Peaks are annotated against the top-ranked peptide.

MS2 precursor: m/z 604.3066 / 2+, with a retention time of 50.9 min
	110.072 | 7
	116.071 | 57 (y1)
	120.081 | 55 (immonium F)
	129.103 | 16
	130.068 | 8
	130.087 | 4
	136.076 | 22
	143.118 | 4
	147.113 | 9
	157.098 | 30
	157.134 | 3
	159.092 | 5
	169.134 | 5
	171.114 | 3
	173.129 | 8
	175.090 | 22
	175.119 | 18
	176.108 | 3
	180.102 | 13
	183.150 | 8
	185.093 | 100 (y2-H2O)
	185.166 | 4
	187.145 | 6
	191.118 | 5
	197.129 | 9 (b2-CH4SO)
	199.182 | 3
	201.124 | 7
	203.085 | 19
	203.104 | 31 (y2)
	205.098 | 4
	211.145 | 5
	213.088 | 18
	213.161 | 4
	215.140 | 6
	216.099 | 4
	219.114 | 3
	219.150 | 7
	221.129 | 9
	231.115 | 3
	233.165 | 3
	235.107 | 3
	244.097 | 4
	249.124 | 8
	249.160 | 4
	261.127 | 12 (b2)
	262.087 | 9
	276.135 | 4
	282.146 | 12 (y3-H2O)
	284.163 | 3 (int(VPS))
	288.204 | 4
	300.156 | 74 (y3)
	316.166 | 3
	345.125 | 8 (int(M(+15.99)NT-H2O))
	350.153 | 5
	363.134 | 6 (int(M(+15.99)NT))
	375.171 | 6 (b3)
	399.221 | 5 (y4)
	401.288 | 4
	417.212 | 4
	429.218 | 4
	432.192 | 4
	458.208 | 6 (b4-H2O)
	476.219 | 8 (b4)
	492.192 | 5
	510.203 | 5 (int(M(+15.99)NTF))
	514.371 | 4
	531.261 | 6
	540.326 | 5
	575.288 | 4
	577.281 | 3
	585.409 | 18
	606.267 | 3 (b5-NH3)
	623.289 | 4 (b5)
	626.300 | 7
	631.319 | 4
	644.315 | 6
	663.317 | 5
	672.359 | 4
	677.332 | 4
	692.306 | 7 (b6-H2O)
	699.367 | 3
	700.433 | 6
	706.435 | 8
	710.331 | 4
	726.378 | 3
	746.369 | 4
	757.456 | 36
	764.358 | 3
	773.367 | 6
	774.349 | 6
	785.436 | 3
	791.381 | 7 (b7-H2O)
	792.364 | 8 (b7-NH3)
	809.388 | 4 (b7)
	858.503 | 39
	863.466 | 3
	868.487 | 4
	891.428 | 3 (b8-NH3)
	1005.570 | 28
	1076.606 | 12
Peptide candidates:
  IM(+15.99)NTFSVVPSP (confident, 99%)
Modifications: oxidation on M2
Formula: C54H86N12O17S
Calculated monoisotopic mass: 1206.5955 Da
Matched intensity: 42%
Cleavages seen: 8 of 10
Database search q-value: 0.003
Observed mass: 1206.599 Da
Peptide ends: one end was not made by the enzyme

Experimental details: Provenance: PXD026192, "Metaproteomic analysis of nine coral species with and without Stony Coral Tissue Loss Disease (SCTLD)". The sample: organism: Pseudodiploria clivosa; material: coral nubbin (tissue with skeleton). For digestion, trypsin was used. The instrument used was Orbitrap Fusion Lumos.